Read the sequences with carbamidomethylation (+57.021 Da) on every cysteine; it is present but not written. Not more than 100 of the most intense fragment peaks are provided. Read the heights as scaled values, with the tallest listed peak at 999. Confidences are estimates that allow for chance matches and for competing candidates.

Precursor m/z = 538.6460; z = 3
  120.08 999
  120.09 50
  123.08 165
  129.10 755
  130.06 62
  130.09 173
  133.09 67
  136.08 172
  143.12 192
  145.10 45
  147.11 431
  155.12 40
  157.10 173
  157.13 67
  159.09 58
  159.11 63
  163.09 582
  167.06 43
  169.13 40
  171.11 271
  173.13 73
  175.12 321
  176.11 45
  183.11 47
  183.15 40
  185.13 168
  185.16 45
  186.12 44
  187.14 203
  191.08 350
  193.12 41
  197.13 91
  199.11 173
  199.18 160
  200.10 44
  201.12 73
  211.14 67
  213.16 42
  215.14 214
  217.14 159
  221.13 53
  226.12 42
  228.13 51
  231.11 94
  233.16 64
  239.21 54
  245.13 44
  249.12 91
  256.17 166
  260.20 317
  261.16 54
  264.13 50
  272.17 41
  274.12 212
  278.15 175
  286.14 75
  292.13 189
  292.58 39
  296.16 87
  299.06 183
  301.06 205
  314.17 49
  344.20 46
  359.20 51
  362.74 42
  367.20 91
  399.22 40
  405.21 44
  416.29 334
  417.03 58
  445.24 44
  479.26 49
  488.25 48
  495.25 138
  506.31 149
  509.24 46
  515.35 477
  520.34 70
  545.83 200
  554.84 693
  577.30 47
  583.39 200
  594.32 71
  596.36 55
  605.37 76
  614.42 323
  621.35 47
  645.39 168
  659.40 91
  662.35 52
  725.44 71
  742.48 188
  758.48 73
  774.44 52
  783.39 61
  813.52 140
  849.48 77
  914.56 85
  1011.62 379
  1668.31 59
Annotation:
147.11 → y1 +K
260.20 → y2 +L
416.29 → y4 +GV
515.35 → y5 +V
614.42 → y6 +V
742.48 → y7 +Q
813.52 → y8 +A
914.56 → y9 +T
1011.62 → y10 +P
506.31 → y10^2+
554.84 → y11^2+ +P
191.08 → b1 +(carb)-F
292.13 → b2 +T
405.21 → b3 +I
129.10 → y1-H2O
130.09 → y1-NH3
545.83 → y11-H2O^2+
596.36 → y12-H2O^2+
274.12 → b2-H2O
488.25 → b4-H2O
783.39 → b7-H2O
163.09 → a1
264.13 → a2
157.10 → int(VG)
171.11 → int(TP-CO)
185.16 → int(VL-CO)
187.14 → int(TI-CO)
197.13 → int(TI-H2O)
199.11 → int(TP)
200.10 → int(AQ)
213.16 → int(VL)
215.14 → int(TI)
228.13 → int(QV)
256.17 → int(VVG)
278.15 → int(TPP-H2O)
296.16 → int(TPP)
367.20 → int(PPTA)
594.32 → int(PPTAQV)
120.08 → immonium F
Top hit: (carb)-FTITPPTAQVVGVLK
Match probability: 0.99
Modifications: carbamylation on the N-terminus
Monoisotopic mass: 1612.9188 Da
Share of listed intensity explained: 65%
Bond coverage: 13 of 14
Precursor neutral mass: 1612.916 Da

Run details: Taxonomy: Homo sapiens. Sample details: run type: fraction series; strain: HEK293; material: cells; dose: 1 mg peptide; fraction: 04. Protease: trypsin. The fragments were produced by HCD.